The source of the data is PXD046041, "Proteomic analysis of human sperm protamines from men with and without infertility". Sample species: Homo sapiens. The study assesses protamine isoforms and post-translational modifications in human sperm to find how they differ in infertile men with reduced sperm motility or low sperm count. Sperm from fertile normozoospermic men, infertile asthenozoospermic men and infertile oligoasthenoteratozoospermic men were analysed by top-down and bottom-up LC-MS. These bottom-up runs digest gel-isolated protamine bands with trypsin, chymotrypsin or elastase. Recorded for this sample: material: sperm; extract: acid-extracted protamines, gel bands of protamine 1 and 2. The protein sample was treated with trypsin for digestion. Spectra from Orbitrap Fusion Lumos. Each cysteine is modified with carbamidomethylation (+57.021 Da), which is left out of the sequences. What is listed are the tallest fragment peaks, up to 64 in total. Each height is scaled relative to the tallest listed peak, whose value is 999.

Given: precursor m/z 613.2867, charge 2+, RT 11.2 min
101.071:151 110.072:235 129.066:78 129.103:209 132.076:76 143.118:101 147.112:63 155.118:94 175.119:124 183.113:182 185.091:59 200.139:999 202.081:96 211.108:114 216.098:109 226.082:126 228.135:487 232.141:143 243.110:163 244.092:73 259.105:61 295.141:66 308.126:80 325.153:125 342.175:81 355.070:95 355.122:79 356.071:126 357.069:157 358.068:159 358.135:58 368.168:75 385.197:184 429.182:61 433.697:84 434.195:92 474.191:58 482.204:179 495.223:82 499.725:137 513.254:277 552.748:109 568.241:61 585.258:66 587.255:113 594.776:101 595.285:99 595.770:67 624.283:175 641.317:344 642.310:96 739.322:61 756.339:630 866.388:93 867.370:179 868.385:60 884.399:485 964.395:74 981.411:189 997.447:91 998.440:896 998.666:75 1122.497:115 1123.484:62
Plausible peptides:
1) NLNQDQQH(ox)GR - probable
Mods: oxidation on H8; Theoretical neutral mass: 1224.5596 Da; Mass error: -0.6 ppm; Matched intensity: 67%; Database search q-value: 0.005; Protein's organism: Homo sapiens; Measured neutral mass: 1224.559 Da; Order not shown by the fragments: N1-L2
Fragment assignments:
101.071: imm(Q)
110.072: imm(H)
175.119: y1
200.139: a2
211.108: b2-NH3
216.098: internal-QD-CO
228.135: b2
232.141: y2
243.110: internal-NQ
244.092: internal-QD
325.153: b3-NH3
342.175: b3
358.135: internal-NQD
368.168: y3-NH3
385.197: y3
433.697: y7-H2O²⁺
434.195: y7-NH3²⁺
499.725: y8²⁺
513.254: y4
568.241: b5-NH3
585.258: b5
624.283: y5-NH3
641.317: y5
756.339: y6
866.388: y7-H2O
867.370: y7-NH3
884.399: y7
981.411: y8-NH3
998.440: y8